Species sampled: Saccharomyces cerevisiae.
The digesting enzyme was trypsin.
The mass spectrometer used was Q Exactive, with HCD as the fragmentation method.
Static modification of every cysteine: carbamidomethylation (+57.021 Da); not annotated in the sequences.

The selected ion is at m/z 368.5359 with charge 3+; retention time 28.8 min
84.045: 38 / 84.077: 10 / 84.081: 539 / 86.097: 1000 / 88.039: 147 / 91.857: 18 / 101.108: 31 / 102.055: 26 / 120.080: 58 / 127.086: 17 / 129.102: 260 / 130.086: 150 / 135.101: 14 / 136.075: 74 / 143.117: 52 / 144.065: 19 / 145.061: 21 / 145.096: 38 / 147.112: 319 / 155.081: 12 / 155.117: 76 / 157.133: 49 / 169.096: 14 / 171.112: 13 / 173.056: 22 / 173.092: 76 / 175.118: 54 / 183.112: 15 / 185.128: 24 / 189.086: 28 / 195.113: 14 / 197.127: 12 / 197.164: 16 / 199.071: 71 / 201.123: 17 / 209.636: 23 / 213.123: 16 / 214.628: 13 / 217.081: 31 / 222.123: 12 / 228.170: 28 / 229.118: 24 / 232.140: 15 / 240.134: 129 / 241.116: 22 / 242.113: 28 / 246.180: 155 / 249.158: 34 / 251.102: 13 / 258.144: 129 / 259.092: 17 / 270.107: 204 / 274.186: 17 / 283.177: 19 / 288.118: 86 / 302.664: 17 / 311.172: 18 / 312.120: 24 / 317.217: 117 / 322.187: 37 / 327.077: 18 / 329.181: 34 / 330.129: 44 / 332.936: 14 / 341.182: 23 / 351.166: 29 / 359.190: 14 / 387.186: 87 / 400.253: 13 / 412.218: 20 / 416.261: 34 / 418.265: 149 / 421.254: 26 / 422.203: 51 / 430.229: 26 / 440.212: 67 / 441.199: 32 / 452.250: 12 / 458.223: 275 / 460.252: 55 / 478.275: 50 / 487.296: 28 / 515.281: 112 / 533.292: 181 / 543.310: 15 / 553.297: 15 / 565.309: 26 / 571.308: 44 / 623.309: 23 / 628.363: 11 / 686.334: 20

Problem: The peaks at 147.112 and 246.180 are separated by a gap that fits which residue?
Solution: Observed difference: 99.068. Matching residue: valine (V). Residue mass: 99.068.

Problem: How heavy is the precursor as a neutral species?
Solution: Take the m/z, subtract 1.00728, multiply what remains by 3, and you get 1102.586 Da.

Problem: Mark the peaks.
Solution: 86.097 is imm(L/I), 84.081 is imm(K-NH3), 147.112 is y1, 458.223 is b4, 129.102 is y1-H2O, 270.107 is internal DTA-H2O, 533.292 is y5, 246.180 is y2, 130.086 is y1-NH3, 418.265 is y4, 88.039 is imm(D), 240.134 is b2-H2O, 258.144 is b2, 317.217 is y3, 515.281 is y5-H2O, 387.186 is b3, 288.118 is internal DTA, 173.092 is internal TA, 199.071 is internal DT-H2O, 440.212 is b4-H2O, 143.117 is internal AV-CO, 157.133 is internal AL-CO, 571.308 is b5, 330.129 is internal EEA, 84.045 is imm(E-H2O), 145.096 is internal TA-CO, 441.199 is b4-NH3, 217.081 is internal DT, 101.108 is a1, 189.086 is internal DT-CO, 228.170 is y2-H2O, 102.055 is imm(E), 430.229 is a4, 229.118 is internal LD, 312.120 is internal EEA-H2O, 185.128 is internal AL, 209.636 is y4++, 241.116 is b2-NH3, 686.334 is b6, 201.123 is y4-NH3++, 259.092 is internal EE, 553.297 is b5-H2O, 543.310 is a5, 359.190 is a3, 171.112 is internal AV, 400.253 is y4-H2O, 155.081 is internal TA-H2O, 628.363 is y6-H2O

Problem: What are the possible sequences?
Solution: KEEALDTAVK
Certainty: 0.99

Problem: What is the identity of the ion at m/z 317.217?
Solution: Peak at m/z 317.217, assigned y3: the last 3 residues (AVK), charge 1+.

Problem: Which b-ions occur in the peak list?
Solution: b2, b3, b4, b5 and b6.

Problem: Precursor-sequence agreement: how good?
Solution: Theory gives m/z 368.5363; the error is then -1.0 ppm.

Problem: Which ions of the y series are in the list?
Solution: y1, y2, y3, y4 and y5.